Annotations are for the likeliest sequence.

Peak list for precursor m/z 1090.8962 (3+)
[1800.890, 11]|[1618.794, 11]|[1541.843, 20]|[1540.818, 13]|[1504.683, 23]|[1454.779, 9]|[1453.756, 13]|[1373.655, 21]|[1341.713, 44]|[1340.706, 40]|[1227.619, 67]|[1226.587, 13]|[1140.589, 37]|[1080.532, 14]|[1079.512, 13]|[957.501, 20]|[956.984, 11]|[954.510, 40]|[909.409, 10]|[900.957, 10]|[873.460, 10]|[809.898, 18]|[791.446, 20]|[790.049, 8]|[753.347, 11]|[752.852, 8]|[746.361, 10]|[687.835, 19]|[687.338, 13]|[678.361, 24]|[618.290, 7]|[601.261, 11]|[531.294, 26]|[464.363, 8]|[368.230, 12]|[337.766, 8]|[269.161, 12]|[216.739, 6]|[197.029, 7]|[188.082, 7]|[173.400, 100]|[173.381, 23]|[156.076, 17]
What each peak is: y1 +H 156.076 | y2 +L 269.161 | y3 +V 368.230 | y4 +Y 531.294 | y5 +F 678.361 | y6 +L 791.446 | y7 +Y 954.510 | y8 +W 1140.589 | y9 +S 1227.619 | y10 +L 1340.706 | y12 +SI 1540.818 | b6 618.290 | b9 +GAY 909.409 | b11 +GI 1079.512 | b12 +F 1226.587 | b13 +F 1373.655 | b14 +M 1504.683 | b6-NH3 601.261 | y10 M+1 1341.713
Likeliest peptide: ANLDGFGAYGIFFMLLSILSWYLFYVLH, probability 99%
PTMs: none; Molecular formula: C164H228N32O37S; Precursor error: +0.1 ppm; Share of listed intensity explained: 55%; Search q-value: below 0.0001; Measured neutral mass: 3269.667 Da; Order not shown by the fragments: A1-F6, G7-Y9, G10-I11, S17-I18

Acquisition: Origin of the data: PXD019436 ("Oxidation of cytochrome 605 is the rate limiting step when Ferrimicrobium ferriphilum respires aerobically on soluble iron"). Species sampled: Ferrimicrobium acidiphilum DSM 19497. Sample details: run type: fraction series; strain: DSM 19497; material: cells; fraction: basic reverse phase fraction 01. Protease for the digest: trypsin. The fragmentation method was HCD, and the measurements were made on Orbitrap Fusion.